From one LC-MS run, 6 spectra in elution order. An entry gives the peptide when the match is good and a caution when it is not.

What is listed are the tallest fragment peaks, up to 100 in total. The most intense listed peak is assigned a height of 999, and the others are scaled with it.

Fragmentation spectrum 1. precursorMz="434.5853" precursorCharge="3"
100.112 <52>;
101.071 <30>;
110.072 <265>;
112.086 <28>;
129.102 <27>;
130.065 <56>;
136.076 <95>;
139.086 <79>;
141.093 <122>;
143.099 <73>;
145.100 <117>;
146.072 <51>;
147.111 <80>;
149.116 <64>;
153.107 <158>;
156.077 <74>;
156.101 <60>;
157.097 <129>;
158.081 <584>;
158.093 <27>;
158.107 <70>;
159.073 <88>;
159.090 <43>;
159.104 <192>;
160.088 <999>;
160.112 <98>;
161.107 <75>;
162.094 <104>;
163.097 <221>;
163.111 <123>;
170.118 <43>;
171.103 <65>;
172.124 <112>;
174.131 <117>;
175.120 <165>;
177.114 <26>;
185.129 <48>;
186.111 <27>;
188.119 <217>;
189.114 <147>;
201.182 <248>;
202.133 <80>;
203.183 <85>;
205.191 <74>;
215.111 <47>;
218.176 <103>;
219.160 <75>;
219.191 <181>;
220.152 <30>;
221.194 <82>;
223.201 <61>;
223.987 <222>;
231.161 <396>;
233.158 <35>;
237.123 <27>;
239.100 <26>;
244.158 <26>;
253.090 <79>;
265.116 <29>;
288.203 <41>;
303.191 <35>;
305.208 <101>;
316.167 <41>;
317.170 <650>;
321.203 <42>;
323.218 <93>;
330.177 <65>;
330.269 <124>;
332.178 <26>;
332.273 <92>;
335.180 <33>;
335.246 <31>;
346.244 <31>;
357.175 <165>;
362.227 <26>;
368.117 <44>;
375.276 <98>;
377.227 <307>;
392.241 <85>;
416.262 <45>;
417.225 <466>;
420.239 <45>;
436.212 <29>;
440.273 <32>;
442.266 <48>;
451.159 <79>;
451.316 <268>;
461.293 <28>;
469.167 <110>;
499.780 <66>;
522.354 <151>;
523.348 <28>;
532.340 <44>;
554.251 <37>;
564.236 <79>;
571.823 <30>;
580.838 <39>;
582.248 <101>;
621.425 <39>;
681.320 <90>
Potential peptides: {"DHDTIVVAK[+304.2054]": 0.90}
Explained intensity: 12%
Fragment assignments: 451.316 y1, 110.072 Imm-H, 522.354 y2, 469.167 b4, 582.248 b5, 681.320 b6, 451.159 b4-H2O, 253.090 b2, 564.236 b5-H2O, 368.117 b3, 621.425 y3, 554.251 a5

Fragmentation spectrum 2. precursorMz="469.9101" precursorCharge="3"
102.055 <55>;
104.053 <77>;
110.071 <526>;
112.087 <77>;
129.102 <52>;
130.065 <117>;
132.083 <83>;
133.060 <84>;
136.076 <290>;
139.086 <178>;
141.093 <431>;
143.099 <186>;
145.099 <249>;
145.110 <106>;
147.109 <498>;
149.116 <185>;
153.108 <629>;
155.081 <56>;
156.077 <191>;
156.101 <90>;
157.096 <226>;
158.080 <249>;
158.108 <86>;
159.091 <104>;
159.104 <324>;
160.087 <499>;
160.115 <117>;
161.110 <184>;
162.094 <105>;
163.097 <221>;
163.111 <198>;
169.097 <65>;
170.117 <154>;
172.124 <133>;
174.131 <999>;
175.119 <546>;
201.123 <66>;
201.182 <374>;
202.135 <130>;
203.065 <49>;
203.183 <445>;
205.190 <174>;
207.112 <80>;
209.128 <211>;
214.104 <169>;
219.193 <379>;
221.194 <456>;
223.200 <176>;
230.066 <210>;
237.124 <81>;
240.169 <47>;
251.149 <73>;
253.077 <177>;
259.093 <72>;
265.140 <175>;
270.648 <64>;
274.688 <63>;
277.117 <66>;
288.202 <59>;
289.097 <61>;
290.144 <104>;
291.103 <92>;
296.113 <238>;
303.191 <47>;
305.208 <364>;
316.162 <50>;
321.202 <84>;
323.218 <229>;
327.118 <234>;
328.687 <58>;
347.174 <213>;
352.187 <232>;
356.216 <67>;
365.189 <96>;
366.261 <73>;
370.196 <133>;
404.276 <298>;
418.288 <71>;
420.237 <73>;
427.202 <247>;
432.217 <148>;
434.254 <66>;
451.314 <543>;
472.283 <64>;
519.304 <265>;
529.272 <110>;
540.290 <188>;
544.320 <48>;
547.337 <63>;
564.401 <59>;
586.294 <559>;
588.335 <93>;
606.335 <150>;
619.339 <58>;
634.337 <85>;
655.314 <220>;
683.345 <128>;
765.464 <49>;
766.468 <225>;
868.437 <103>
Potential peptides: {"[+304.2054]-VDSFDIHDR": 0.99}
Explained intensity: 17% | Source protein: Uncharacterized protein (C7M84_023259, A0A3R7QM83) | Specificity: one end was not made by the enzyme
Fragment assignments: 175.119 y1, 110.071 Imm-H, 404.276 b1, 519.304 b2, 427.202 y3, 655.314 y5, 540.290 y4, 214.104 y3(2+), 606.335 b3, 290.144 y2, 868.437 b5, 588.335 b3-H2O, 112.087 Imm-R-NH3, 270.648 y4(2+)

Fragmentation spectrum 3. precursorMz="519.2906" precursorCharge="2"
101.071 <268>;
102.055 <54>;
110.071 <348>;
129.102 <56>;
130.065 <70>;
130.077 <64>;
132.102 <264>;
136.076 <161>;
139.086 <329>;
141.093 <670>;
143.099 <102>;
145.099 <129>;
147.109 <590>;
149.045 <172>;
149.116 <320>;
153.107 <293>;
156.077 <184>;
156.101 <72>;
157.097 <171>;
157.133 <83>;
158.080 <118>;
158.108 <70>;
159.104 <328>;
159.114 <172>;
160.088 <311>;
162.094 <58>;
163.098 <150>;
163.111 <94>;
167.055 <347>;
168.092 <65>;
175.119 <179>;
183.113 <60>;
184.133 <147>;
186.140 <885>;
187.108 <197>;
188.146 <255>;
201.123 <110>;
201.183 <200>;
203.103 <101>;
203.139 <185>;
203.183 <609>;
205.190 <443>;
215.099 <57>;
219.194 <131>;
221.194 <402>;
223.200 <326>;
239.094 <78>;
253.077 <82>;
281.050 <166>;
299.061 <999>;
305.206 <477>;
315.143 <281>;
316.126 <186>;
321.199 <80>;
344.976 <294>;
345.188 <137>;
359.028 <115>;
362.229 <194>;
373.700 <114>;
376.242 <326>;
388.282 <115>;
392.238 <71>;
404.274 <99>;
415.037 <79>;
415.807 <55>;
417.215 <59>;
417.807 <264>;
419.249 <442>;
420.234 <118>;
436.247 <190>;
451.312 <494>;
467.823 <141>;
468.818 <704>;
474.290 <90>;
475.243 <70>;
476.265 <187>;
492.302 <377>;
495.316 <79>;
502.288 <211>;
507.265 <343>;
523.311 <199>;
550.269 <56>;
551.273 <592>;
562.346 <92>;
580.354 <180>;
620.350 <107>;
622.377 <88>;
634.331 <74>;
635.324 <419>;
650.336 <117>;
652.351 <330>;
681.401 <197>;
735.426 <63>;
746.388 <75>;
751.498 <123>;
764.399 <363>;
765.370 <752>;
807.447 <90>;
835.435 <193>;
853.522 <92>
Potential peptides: {"[+304.2054]-SDLSGAAL": 0.70, "another sequence or form": 0.30}
Fragment assignments: 305.206 tag ion, 764.399 b5, 507.265 b2, 132.102 y1, 835.435 b6, 203.139 y2, 620.350 b3, 746.388 b5-H2O, 392.238 b1

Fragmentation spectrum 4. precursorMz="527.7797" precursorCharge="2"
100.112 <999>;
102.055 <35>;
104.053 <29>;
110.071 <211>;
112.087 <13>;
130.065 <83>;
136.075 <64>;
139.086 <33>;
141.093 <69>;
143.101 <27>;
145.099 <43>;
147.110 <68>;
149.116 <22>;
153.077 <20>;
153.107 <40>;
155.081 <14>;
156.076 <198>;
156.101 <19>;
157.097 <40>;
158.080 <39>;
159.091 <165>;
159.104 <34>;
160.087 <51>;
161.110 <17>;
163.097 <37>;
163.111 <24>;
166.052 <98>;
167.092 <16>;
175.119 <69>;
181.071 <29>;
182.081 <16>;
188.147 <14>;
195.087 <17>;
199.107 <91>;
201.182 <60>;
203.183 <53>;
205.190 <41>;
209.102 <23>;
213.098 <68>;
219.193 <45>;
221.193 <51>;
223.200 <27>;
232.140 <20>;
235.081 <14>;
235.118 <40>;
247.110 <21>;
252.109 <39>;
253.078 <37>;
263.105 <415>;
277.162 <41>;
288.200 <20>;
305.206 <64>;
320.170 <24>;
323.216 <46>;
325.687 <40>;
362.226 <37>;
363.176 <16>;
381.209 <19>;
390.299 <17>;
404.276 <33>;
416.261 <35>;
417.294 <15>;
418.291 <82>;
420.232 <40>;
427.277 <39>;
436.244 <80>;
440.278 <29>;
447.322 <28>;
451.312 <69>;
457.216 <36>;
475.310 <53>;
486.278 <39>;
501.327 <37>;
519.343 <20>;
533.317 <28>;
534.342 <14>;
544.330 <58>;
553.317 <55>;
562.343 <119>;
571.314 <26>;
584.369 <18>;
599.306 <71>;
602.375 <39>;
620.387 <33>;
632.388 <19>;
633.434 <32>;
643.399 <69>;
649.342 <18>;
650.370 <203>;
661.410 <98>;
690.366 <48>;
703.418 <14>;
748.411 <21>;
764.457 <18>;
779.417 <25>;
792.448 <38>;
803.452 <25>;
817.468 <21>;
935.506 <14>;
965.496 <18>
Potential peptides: not identified

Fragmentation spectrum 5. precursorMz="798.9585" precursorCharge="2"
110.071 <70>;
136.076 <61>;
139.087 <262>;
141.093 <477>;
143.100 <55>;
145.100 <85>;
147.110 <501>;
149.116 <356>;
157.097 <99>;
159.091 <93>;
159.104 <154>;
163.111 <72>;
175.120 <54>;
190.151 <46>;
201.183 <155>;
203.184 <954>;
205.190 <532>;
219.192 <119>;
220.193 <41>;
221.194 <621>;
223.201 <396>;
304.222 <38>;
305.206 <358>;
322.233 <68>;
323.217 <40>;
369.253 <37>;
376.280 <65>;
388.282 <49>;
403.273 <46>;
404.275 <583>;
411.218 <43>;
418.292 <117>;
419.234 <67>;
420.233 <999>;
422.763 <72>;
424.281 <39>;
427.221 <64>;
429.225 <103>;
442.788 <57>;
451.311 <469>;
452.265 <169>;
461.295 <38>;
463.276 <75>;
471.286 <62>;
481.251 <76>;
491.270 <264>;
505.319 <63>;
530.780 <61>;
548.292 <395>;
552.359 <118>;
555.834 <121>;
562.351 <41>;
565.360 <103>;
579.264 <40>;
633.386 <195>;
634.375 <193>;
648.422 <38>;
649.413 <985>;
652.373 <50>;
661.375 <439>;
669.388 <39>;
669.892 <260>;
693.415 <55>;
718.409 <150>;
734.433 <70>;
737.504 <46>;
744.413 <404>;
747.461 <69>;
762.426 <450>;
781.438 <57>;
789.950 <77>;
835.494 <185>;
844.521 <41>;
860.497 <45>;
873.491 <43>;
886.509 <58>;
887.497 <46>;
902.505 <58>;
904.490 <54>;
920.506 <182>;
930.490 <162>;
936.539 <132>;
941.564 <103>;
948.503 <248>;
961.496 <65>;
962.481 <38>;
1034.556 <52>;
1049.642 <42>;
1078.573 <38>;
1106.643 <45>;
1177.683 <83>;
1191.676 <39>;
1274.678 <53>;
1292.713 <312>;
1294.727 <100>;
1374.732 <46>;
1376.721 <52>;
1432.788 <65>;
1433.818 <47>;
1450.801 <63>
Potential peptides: {"[+304.2054]-DAGLTWPTK[+304.2054]": 0.99}
Explained intensity: 38% | Source protein: Alpha-mannosidase (C7M84_021358, A0A3R7QZR3) | Specificity: one end was not made by the enzyme
Fragment assignments: 420.233 b1, 649.413 y3, 451.311 y1, 762.426 b5, 661.375 b4, 744.413 b5-H2O, 548.292 b3, 491.270 b2, 948.503 b6, 633.386 a4, 835.494 y4, 920.506 a6, 930.490 b6-H2O, 936.539 y5, 552.359 y2, 159.091 Imm-W, 1177.683 y8, 789.950 prec-H2O(2+), 463.276 a2, 734.433 a5, 1106.643 y7, 1049.642 y6

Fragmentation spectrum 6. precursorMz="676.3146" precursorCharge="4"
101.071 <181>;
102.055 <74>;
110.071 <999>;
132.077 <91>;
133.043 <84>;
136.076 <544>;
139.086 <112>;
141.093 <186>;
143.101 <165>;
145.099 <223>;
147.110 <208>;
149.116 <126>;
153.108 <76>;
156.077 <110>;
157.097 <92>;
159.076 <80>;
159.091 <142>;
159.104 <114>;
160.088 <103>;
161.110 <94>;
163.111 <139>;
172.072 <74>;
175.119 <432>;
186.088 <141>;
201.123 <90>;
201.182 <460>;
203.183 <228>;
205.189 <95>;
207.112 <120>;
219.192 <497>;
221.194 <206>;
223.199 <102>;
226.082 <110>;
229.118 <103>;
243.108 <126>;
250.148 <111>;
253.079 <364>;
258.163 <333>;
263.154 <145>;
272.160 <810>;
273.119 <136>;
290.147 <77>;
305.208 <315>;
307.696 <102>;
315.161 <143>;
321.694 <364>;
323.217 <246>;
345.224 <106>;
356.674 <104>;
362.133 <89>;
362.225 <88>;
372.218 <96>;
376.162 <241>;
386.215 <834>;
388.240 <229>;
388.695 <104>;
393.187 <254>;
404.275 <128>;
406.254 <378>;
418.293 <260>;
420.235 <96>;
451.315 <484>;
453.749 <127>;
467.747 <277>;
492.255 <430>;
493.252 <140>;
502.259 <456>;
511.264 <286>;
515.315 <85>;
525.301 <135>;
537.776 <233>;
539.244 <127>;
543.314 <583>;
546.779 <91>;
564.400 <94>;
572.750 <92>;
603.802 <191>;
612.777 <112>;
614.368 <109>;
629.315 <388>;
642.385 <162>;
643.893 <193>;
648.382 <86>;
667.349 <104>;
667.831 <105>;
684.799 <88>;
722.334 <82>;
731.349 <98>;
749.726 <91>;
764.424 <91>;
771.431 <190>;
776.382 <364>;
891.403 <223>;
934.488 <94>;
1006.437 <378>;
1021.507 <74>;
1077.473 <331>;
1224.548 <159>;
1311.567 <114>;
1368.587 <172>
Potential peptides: {"[+304.2054]-THVEYSANQGSFADDFHVW[+31.9898]R": 0.90}
Explained intensity: 60%
Fragment assignments: 110.071 Imm-H, 386.215 b4(2+), 272.160 b2(2+), 543.314 b2, 136.076 Imm-Y, 502.259 b6-H2O(2+), 175.119 y1, 492.255 y3, 629.315 y4, 406.254 b1, 1006.437 y7, 776.382 y5, 321.694 b3(2+), 1077.473 y8, 511.264 b6(2+), 467.747 b5(2+), 393.187 y2, 376.162 y2-NH3, 537.776 b7-H2O(2+), 891.403 y6, 603.802 b8(2+), 771.431 b4, 101.071 Imm-Q, 1368.587 y11, 642.385 b3, 1224.548 y9, 263.154 b2-H2O(2+), 315.161 y4(2+), 159.091 Imm-W, 186.088 internal-AN, 273.119 internal-SAN, 525.301 b2-H2O, 539.244 y8(2+), 243.108 internal-NQ, 1311.567 y10, 612.777 y9(2+), 667.831 b9(2+), 388.695 y5(2+), 229.118 internal-VE, 731.349 b11-NH3(2+), 934.488 b5, 546.779 b7(2+), 201.123 internal-VE-CO, 684.799 y11(2+), 515.315 a2, 159.076 internal-SA, 102.055 Imm-E, 1021.507 b6

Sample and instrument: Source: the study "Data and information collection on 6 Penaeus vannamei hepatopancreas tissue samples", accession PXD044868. The sample is from Penaeus vannamei. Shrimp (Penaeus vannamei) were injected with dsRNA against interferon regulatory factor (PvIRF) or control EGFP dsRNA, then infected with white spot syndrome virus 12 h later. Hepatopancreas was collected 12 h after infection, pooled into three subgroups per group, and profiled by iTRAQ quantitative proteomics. The sample: material: hepatopancreas; treatment: white spot syndrome virus infection; time: 12 h post infection. The protease here was trypsin. The data come from Q Exactive HF.